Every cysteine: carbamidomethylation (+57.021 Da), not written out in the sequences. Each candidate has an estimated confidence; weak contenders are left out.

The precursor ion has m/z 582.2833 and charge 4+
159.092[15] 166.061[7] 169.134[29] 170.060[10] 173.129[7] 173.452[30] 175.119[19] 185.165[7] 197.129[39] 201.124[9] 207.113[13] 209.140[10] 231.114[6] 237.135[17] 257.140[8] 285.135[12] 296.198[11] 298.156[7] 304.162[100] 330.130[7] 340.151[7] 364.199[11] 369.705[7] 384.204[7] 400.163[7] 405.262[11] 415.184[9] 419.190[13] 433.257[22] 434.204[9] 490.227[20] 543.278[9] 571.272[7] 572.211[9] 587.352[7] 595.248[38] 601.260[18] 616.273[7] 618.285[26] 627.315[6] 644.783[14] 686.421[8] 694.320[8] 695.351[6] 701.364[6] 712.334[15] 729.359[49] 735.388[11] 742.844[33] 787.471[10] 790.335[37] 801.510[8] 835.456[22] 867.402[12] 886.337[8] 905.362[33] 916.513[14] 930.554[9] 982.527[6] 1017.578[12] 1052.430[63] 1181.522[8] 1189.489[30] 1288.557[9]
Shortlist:
  WKEDLGIPVVHFDGDQADER, probability 98%
Modifications: none
Chemical formula: C103H152N28O34
Calculated monoisotopic mass: 2325.1026 Da
Cleavages seen: 13 of 19
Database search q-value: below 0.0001
Species: Fusobacterium nucleatum
Fragment matches: {"159.092": "imm W", "169.134": "int. PV-CO", "175.119": "y1", "197.129": "int. PV", "209.140": "int. VH-CO", "237.135": "int. VH", "257.140": "int. HF-CO", "285.135": "int. HF", "296.198": "int. PVV", "298.156": "b2-NH3", "304.162": "y2", "384.204": "int. VHF", "400.163": "int. HFD", "415.184": "int. EDLG", "419.190": "y3", "433.257": "int. PVVH", "490.227": "y4", "595.248": "y10++", "601.260": "y5-NH3", "618.285": "y5", "644.783": "y11++", "694.320": "y12++", "695.351": "int. PVVHFD", "701.364": "a6", "712.334": "b6-NH3", "729.359": "b6", "742.844": "y13++", "790.335": "y7", "905.362": "y8", "1052.430": "y9", "1189.489": "y10", "1288.557": "y11"}

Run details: Sample organism: Fusobacterium nucleatum subsp. nucleatum ATCC 23726. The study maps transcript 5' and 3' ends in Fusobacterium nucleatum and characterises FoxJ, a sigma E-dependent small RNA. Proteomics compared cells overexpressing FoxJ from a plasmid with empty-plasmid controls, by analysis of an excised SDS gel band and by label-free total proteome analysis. Sample details: strain: ATCC 23726; material: cells; genome: NZ_CP028109.1. Proteolysis: trypsin. Instrument = Orbitrap Fusion; fragmentation = HCD.